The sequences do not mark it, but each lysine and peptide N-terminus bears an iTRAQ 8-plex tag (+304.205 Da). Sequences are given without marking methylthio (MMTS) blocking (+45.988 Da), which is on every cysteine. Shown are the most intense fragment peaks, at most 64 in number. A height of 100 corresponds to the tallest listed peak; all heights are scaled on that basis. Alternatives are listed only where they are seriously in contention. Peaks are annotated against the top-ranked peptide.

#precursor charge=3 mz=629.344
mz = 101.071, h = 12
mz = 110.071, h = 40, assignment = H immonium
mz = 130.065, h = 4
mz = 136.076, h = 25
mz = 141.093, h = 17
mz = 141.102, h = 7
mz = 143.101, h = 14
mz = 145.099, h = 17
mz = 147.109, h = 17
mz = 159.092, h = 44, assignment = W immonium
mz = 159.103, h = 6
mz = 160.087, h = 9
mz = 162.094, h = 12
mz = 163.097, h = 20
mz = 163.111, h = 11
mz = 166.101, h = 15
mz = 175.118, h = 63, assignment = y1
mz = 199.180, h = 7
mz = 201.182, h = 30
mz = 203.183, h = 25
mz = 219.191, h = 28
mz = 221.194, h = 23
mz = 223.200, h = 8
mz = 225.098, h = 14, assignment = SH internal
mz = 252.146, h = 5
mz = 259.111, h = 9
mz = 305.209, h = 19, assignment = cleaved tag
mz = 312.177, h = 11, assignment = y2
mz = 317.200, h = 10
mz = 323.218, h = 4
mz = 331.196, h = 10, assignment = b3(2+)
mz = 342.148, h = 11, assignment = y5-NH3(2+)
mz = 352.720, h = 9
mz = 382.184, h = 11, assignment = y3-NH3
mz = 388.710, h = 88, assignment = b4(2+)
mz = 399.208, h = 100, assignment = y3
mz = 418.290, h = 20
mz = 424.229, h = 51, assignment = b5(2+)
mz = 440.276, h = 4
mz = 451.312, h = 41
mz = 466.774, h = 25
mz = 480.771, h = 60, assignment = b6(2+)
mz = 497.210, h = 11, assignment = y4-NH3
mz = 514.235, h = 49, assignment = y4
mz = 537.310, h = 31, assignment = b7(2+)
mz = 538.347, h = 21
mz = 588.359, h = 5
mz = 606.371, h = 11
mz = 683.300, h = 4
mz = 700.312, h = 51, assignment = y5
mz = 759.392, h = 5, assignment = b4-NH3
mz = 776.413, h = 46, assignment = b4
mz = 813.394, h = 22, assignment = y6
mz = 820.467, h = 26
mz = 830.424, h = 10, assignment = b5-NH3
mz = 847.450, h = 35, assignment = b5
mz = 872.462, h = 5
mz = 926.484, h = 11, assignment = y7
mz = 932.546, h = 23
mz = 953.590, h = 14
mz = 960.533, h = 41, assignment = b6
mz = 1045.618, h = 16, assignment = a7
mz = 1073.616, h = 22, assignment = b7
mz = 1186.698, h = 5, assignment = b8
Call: RAEDALLLWN(+0.98)SHR
ID confidence: near certain, 99%
Molecular formula: C76[13C]7H132N25[15N]O24
Matched intensity: 62%
Order taken from the database: R1-E3

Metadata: The material is from Trichinella pseudospiralis. Conditions of this sample: material: excretory-secretory products of muscle larvae; time: muscle larva stage; isolates mixed: USA, Australia, Russia (2 channels each). Cleavage enzyme: trypsin. Spectra from Q Exactive.